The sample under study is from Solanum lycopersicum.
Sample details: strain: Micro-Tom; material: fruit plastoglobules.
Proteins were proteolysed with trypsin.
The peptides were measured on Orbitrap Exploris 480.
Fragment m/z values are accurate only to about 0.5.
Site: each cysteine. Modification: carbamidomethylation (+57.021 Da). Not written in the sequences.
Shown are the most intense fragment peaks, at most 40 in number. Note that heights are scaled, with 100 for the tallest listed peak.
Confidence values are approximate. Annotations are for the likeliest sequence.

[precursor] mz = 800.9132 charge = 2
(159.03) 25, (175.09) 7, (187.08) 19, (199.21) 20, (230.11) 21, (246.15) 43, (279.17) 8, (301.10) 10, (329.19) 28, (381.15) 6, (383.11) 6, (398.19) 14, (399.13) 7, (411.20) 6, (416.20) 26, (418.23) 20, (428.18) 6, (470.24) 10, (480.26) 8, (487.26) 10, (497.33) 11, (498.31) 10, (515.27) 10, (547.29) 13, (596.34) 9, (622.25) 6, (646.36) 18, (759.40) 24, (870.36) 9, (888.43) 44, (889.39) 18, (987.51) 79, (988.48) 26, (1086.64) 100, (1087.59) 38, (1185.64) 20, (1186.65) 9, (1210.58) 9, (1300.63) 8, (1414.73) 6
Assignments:
| m/z | ion |
|---|---|
| 175.09 | y1 +R |
| 246.15 | y2 +A |
| 418.23 | y4 +GD |
| 547.29 | y5 +E |
| 646.36 | y6 +V |
| 759.40 | y7 +I |
| 888.43 | y8 +E |
| 987.51 | y9 +V |
| 1086.64 | y10 +V |
| 1185.64 | y11 +V |
| 1300.63 | y12 +D |
| 1414.73 | y13 +N |
| 187.08 | b2 +SV |
| 301.10 | b3 +N |
| 416.20 | b4 +D |
| 515.27 | b5 +V |
| 870.36 | y8-H2O |
| 398.19 | b4-H2O |
| 497.33 | b5-H2O |
| 596.34 | b6-H2O |
| 159.03 | a2 |
| 487.26 | a5 |
| 889.39 | y8 M+1 |
| 988.48 | y9 M+1 |
| 1087.59 | y10 M+1 |
| 1186.65 | y11 M+1 |
Sequence: SVNDVVVEIVEGDAR
Estimated confidence: 99%
Not ruled out: -
Elemental formula: C67H113N19O26; Backbone bonds with an ion: 12 of 14; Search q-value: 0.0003; Source protein: UspA domain-containing protein (LOC101256975, A0A3Q7GNF0); Residues: 92-106